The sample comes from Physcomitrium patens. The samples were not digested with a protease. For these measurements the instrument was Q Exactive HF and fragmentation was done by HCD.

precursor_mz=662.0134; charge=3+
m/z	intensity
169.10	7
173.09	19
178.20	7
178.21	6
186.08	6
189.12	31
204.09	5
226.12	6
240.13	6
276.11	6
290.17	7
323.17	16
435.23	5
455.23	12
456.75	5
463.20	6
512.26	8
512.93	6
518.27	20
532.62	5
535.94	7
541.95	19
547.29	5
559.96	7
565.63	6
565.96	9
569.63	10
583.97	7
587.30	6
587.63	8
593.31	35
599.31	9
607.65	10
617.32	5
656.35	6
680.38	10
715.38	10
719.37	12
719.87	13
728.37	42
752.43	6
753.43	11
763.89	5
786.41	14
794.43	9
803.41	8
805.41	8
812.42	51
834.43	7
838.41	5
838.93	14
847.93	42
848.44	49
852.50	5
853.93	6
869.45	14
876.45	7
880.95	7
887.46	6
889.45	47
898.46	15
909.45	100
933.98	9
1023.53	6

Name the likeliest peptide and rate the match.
{"APGQRAVNDPKYGTPAATAV": "almost certain"}

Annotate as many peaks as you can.
y(2) at 189.12, y(3) at 290.17, b(2) at 169.10, b(3) at 226.12, b(7) at 680.38, b(8) at 794.43, b(9) at 909.45, b(9)²⁺ at 455.23, b(14)²⁺ at 728.37, b(16)²⁺ at 812.42, b(17)²⁺ at 847.93, b(18)²⁺ at 898.46, b(19)²⁺ at 933.98, b(14)-H2O²⁺ at 719.37, b(16)-H2O²⁺ at 803.41, b(17)-H2O²⁺ at 838.93, b(18)-H2O²⁺ at 889.45, int. AT at 173.09, int. PAA at 240.13, int. PKYGT at 547.29, b(14)-H2O²⁺ iso1 at 719.87, b(17)²⁺ iso1 at 848.44

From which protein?
Uncharacterized protein (LOC112281375, A9SPV7), residues 155 to 174.